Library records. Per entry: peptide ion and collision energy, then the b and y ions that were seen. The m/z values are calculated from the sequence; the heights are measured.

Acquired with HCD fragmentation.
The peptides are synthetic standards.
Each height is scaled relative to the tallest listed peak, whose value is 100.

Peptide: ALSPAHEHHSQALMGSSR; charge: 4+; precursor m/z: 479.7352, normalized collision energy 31
175.119	10	y1
185.128	29	b2
262.151	6	y2
269.126	5	y5++
272.160	5	b3
349.183	9	y3
406.204	96	y4
490.738	2	b9++
492.897	9	y13+++
516.576	4	y14+++
523.253	4	b15+++
534.255	5	b10++
537.245	100	y5
548.927	26	y15+++
577.938	44	y16+++
581.274	2	b17+++
598.284	32	b11++
605.791	9	y11++
615.632	2	y17+++
633.802	43	b12++
650.329	20	y6
670.312	5	y12++
690.344	6	b13++
706.352	1	b7
721.366	20	y7
738.842	11	y13++
774.360	13	y14++
822.887	5	y15++
843.411	2	b8
849.425	7	y8
936.457	12	y9
1073.516	3	y10
1210.575	1	y11

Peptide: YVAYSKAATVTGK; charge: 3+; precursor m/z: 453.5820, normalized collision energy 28
147.113	5	y1
204.134	11	y2
263.139	24	b2
305.182	13	y3
334.176	4	b3
388.237	5	y8++
404.250	3	y4
431.753	20	y9++
505.298	5	y5
513.285	20	y10++
548.803	100	y11++
576.335	9	y6
598.338	20	y12++
647.372	16	y7
775.467	4	y8
862.499	11	y9
1025.563	1	y10

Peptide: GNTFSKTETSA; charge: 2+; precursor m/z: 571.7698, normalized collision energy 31
172.072	59	b2
177.087	100	y2
273.119	39	b3
278.135	13	y3
420.188	4	b4
433.206	5	b8++
435.714	3	y8++
486.238	4	y9++
508.225	5	y5
635.315	4	b6
636.320	22	y6
723.352	91	y7
736.362	4	b7
865.405	19	b8
870.420	56	y8
966.453	15	b9
971.468	27	y9

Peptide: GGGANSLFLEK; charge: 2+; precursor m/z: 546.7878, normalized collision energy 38
115.050	33	b2
147.113	44	y1
172.072	100	b3
243.109	19	b4
276.155	57	y2
357.152	2	b5
389.239	62	y3
536.308	60	y4
649.392	19	y5
736.424	28	y6
850.467	21	y7
921.504	3	y8
978.525	2	y9

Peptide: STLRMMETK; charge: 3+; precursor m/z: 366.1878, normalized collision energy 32
147.113	84	y1
189.087	23	b2
229.640	5	b4++
248.160	100	y2
377.203	8	y3
398.196	12	y6++
454.738	42	y7++
458.272	15	b4
505.262	16	y8++
508.244	9	y4
589.313	5	b5
639.284	7	y5
720.353	3	b6
795.385	4	y6
849.396	1	b7
908.469	2	y7

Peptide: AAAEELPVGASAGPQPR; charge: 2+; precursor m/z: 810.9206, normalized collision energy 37
143.081	10	b2
175.119	1	y1
214.119	8	b3
272.172	7	y2
343.161	7	b4
472.204	6	b5
497.283	3	y4
518.780	2	y11++
554.305	6	y5
585.288	1	b6
625.342	4	y6
712.374	7	y7
783.411	4	y8
840.432	19	y9
939.501	6	y10
1036.553	100	y11
1149.637	9	y12
1278.680	4	y13

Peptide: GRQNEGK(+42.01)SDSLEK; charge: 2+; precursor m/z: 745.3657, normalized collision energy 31
147.113	61	y1
214.130	9	b2
276.155	48	y2
389.239	16	y3
406.704	6	b7++
476.271	82	y4
507.734	8	b9++
551.250	22	b10++
585.274	29	b5
591.298	5	y5
672.313	11	b12++
678.330	31	y6
812.401	46	b7
899.433	7	b8
905.457	20	y8
1014.460	100	b9
1101.492	61	b10
1214.576	63	b11
1276.602	6	y11
1343.619	85	b12

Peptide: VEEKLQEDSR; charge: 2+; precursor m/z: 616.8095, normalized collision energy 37
175.119	7	y1
229.118	35	b2
262.151	100	y2
358.161	7	b3
377.178	12	y3
438.233	15	y7++
486.256	2	b4
502.754	7	y8++
506.221	19	y4
567.275	5	y9++
599.340	10	b5
634.279	55	y5
747.363	79	y6
875.458	25	y7
971.468	2	b8
1004.501	28	y8
1133.543	6	y9

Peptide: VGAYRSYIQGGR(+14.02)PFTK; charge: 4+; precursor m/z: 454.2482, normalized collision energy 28
147.113	6	y1
157.097	6	b2
248.160	3	y2
388.724	3	y7++
452.754	5	y8++
492.282	4	y4
509.296	2	y9++
529.619	4	y13+++
547.299	1	b5
548.283	1	b10++
553.298	18	y14+++
572.306	100	y15+++
634.331	1	b6
719.420	3	y6
776.441	22	y7
793.926	9	y13++
797.394	2	b7
904.500	13	y8

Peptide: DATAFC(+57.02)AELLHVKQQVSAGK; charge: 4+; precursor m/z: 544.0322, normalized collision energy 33
147.113	13	y1
187.071	51	b2
204.134	17	y2
275.171	15	y3
288.119	15	b3
359.156	3	b4
361.209	2	y10+++
362.203	35	y4
423.246	5	y8++
461.272	12	y5
472.780	3	y9++
503.291	6	y14+++
541.309	41	y10++
556.635	21	y15+++
589.330	8	y6
597.851	26	y11++
605.658	15	y16+++
654.393	23	y12++
717.389	16	y7
718.915	40	y13++
754.433	100	y14++
834.448	69	y15++
845.484	29	y8
907.983	21	y16++
944.552	17	y9
1081.611	14	y10
1194.695	3	y11